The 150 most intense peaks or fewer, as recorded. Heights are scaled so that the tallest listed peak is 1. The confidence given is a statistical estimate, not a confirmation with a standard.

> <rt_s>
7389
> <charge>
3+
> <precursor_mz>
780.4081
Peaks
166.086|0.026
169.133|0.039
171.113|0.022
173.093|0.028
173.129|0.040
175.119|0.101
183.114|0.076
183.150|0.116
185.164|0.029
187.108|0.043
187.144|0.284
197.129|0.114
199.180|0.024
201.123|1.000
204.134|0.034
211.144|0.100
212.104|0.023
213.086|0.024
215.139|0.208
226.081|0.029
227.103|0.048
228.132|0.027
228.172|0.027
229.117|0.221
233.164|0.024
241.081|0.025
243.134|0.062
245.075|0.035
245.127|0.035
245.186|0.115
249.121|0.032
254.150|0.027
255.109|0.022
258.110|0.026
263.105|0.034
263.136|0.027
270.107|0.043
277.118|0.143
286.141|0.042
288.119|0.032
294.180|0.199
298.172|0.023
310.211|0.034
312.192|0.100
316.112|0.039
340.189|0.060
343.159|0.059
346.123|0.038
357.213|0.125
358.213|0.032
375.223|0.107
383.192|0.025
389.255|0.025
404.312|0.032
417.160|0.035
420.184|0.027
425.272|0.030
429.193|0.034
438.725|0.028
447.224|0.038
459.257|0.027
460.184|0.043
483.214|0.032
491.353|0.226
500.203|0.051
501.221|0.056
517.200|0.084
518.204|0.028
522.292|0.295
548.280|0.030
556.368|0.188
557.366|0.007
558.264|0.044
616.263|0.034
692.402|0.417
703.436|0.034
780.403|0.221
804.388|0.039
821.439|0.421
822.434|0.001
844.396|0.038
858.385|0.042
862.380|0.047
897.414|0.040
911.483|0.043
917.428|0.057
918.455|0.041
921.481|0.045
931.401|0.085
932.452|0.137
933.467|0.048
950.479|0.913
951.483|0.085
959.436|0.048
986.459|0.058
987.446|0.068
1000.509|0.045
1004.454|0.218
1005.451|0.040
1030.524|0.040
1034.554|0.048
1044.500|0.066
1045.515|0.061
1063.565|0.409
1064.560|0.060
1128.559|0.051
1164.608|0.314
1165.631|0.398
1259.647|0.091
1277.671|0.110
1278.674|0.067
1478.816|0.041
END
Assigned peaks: y3 375.22 | y4 522.29 | y6 692.40 | y7 821.44 | y8 950.48 | y9 1063.57 | y10 1164.61 | b2 229.12 | b3 286.14 | b4 343.16 | b6 501.22 | b9 862.38 | y2-H2O 228.17 | y3-H2O 357.21 | y16-NH3^2 911.48 | b6-H2O 483.21 | b9-H2O 844.40 | b10-H2O 931.40 | b11-H2O 1044.50 | a2 201.12 | precursor^3 780.40 | int(LG) 171.11 | int(VS) 187.11 | int(LT-CO) 187.14 | int(LT-H2O) 197.13 | int(LT) 215.14 | int(LGG) 228.13 | int(IE) 243.13 | int(TF) 249.12 | int(FE) 277.12 | int(EEG) 316.11 | int(EGIF) 447.22 | y3-H2O 13C 358.21 | y8 13C 951.48 | y9 13C 1064.56
Sequences that fit: {"DLGGGTFDVSLLTIEEGIFEVK": 0.99}
Modified residues: none
Molecular formula: C106H167N23O36
Calculated mass: 2338.1944 Da
Mass error: +3.4 ppm
Matched intensity: 58%
Backbone bonds with an ion: 12 of 21
From protein: Heat shock protein 70 (SMACR_08900, A0A8S8ZGZ7)
Cleavage: one end was not made by the enzyme

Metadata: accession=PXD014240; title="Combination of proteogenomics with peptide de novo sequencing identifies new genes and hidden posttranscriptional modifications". The sample was sourced from Sordaria macrospora. Sample conditions: strain: R19027 (wild type); genotype: wild type; genome: PRJNA391581; material: mycelium; time: 7 days; medium: BMM liquid medium; method: trypsin digestion, pH 8. The digestion used trypsin.